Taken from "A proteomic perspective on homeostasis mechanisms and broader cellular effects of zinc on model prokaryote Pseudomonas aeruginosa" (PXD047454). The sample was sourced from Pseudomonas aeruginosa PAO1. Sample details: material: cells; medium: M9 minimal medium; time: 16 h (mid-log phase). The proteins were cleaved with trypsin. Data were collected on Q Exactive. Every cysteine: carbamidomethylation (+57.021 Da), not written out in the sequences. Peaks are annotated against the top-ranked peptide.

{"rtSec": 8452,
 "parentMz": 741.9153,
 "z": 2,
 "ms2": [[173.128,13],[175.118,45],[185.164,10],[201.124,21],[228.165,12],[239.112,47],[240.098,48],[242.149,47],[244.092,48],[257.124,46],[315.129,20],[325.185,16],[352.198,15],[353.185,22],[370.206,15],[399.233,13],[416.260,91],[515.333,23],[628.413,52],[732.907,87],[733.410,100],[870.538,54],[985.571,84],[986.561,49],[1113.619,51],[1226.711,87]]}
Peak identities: 175.118 = y1; 416.260 = y3; 515.333 = y4; 628.413 = y5; 870.538 = y7; 985.571 = y8; 1113.619 = y9; 1226.711 = y10; 257.124 = b2; 370.206 = b3; 399.233 = y3-NH3; 239.112 = b2-H2O; 240.098 = b2-NH3; 352.198 = b3-H2O; 353.185 = b3-NH3; 732.907 = precursor-H2O++; 733.410 = precursor-NH3++; 242.149 = internal QL; 244.092 = internal QD
What it could be: {"QQLQDELLVLQR": "99%"}
Modified residues: none | Precursor error: -2.8 ppm | Share of listed intensity explained: 87% | Cleavages seen: 8 of 11 | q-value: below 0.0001 | Protein: Probable ATP-binding component of ABC transporter (PA5376, Q9HTI8) | Position in protein: 204-215 | Organism: Pseudomonas aeruginosa